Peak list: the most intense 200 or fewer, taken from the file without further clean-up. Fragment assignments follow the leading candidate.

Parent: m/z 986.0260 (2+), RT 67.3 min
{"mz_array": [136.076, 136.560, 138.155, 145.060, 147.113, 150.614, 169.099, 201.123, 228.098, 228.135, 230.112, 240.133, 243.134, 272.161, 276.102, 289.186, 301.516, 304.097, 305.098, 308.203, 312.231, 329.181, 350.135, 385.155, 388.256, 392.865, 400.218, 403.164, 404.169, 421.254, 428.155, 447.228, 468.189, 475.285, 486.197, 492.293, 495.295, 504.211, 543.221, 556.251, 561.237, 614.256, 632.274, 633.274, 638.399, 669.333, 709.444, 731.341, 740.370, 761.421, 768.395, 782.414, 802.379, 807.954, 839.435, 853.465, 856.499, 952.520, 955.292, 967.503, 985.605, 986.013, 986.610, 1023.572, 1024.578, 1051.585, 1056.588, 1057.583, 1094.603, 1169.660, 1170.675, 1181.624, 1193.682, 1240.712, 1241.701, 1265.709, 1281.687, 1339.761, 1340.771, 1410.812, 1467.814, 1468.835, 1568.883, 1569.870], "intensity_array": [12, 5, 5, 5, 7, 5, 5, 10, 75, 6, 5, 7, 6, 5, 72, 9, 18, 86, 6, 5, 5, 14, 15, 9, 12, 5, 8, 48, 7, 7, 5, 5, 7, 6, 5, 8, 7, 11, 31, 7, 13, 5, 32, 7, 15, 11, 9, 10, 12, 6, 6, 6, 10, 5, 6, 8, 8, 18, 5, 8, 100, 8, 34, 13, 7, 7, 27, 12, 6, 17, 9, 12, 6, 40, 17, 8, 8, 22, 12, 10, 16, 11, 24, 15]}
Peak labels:
ion	m/z
a1+	145.060
y1+	147.113
y2-NH3+	201.123
int(GAV)	228.135
int(TGA)	230.112
y3-NH3+	272.161
a2+	276.102
y3+	289.186
b2+	304.097
b2+ isotope	305.098
int(VTGA)	329.181
b3-H2O+	385.155
y4+	388.256
b3+	403.164
b3+ isotope	404.169
int(AHIV)	421.254
b4-H2O+	486.197
b4+	504.211
b5-H2O+	543.221
b5+	561.237
b6-H2O+	614.256
b6+	632.274
b6+ isotope	633.274
y6+	638.399
y7+	709.444
b7+	731.341
b8+	802.379
y8+	856.499
y10+	1056.588
y10+ isotope	1057.583
y11+	1169.660
y12+	1240.712
y13+	1339.761
y13+ isotope	1340.771
y14+	1410.812
y15+	1467.814
y16+	1568.883
Interpretation: [+57.0215]-DMVTGAVALAEFAHIVAAK
Reliability: fair
Not ruled out: -

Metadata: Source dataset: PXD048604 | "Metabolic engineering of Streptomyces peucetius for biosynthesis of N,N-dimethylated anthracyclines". The sample originates from Streptomyces peucetius subsp. caesius. The digestion used trypsin. Spectra from Q Exactive HF, fragmentation method HCD.